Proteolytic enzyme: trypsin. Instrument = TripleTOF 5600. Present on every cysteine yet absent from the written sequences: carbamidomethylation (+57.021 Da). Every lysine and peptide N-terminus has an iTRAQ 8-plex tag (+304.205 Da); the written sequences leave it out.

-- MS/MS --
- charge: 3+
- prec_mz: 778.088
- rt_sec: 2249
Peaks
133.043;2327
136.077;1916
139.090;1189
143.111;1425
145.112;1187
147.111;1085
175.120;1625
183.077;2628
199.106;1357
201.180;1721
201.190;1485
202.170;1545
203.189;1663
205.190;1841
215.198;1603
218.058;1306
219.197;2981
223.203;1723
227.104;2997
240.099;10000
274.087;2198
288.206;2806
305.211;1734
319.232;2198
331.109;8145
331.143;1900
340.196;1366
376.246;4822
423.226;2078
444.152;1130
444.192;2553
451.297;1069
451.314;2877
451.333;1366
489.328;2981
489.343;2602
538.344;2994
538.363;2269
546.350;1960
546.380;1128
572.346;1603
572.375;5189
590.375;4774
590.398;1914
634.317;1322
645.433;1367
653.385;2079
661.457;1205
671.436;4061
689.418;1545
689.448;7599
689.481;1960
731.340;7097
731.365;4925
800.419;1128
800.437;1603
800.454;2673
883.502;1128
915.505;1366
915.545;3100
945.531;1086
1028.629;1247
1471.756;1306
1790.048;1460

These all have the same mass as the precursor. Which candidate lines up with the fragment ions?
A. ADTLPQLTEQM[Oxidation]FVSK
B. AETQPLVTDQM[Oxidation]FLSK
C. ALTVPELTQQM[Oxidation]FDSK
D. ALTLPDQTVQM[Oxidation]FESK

Result: C, ALTVPELTQQM[Oxidation]FDSK. Matching the b and y ions to the spectrum gives 3 for A, 4 for B, 10 for C and 6 for D.

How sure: 99%
Marked peaks:
305.211,intact tag
376.246,b1
451.314,y1
489.328,b2
538.344,y2
572.375,b3-H2O
590.375,b3
653.385,y3
671.436,b4-H2O
689.448,b4
800.454,y4
915.545,b6
1028.629,b7